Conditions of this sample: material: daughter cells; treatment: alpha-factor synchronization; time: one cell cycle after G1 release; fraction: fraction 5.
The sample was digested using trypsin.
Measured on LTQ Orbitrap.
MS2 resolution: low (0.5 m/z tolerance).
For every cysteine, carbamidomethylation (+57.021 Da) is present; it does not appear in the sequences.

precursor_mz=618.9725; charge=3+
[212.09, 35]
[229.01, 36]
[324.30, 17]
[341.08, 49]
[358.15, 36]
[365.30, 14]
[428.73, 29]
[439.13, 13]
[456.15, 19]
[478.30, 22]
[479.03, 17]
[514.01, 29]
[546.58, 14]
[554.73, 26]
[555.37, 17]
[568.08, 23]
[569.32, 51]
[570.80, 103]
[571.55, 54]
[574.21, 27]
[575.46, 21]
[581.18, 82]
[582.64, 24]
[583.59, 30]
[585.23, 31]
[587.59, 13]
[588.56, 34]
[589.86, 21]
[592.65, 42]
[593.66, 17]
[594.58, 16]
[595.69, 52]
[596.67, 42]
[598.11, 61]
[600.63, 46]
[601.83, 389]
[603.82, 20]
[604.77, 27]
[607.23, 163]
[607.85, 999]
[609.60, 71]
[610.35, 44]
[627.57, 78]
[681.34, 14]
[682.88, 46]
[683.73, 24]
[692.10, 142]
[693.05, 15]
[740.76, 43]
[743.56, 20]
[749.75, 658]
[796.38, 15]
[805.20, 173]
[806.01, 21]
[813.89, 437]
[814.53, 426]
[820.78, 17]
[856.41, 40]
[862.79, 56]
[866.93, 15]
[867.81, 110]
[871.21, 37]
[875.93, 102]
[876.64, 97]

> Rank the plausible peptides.
NNEDELNAVIQHLMSK (confident, 99%)

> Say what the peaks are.
212.09 is b2-NH3, 229.01 is b2, 341.08 is b3-NH3, 358.15 is b3, 514.01 is y9++, 570.80 is y10++, 581.18 is y15+++, 585.23 is b5-NH3, 627.57 is y11++, 692.10 is y12++, 749.75 is y13++, 805.20 is y14-H2O++, 813.89 is y14++, 856.41 is y7

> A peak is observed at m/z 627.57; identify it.
That's y11++ at m/z 627.57, in other words the last 11 residues (LNAVIQHLMSK), charge 2+.

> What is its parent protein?
ATP-dependent RNA helicase MAK5 (MAK5, P38112), residues 402 to 417.

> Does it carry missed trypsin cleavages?
Zero.